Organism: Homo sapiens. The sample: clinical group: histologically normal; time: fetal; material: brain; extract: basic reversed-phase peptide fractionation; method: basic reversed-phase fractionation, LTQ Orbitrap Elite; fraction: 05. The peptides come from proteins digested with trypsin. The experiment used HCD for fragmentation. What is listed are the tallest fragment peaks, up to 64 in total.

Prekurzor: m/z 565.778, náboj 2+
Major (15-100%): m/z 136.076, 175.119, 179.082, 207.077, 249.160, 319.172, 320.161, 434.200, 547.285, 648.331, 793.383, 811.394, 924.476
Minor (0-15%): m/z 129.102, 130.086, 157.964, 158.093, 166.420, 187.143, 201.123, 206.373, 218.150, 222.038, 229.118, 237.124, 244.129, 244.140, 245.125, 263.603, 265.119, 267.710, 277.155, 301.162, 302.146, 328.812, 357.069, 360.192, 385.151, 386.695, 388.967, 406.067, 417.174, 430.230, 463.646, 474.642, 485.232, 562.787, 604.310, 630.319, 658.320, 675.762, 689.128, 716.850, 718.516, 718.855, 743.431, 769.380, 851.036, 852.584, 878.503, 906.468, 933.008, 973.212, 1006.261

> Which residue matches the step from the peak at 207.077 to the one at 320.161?
Gap of 113.084 observed, consistent with residue mass 113.084 for leucine or isoleucine (L/I).

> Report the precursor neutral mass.
Neutral mass = 2 × (m/z − 1.00728) = 1129.541 Da.

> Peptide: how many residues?
9 amino acid residues.

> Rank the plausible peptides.
(+43.01)-YIYTIDGSR - 0.99

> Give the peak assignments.
imm. Y = 136.076, y1-NH3 = 158.093, y1 = 175.119, a1 = 179.082, int(ID-CO) = 201.123, b1 = 207.077, int(ID) = 229.118, int(YT-CO) = 237.124, y2-H2O = 244.140, y2-NH3 = 245.125, int(IY-CO) = 249.160, int(YT) = 265.119, int(IY) = 277.155, y3-H2O = 301.162, b2-H2O = 302.146, y3 = 319.172, b2 = 320.161, y4-NH3 = 417.174, y4 = 434.200, y5 = 547.285, y6-H2O = 630.319, y6 = 648.331, y7-H2O = 793.383, y7 = 811.394, y8-H2O = 906.468, y8 = 924.476

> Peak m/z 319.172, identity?
m/z 319.172, ion y3, the last 3 residues (GSR), charge 1+.

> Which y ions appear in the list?
y1, y3, y4, y5, y6, y7 and y8.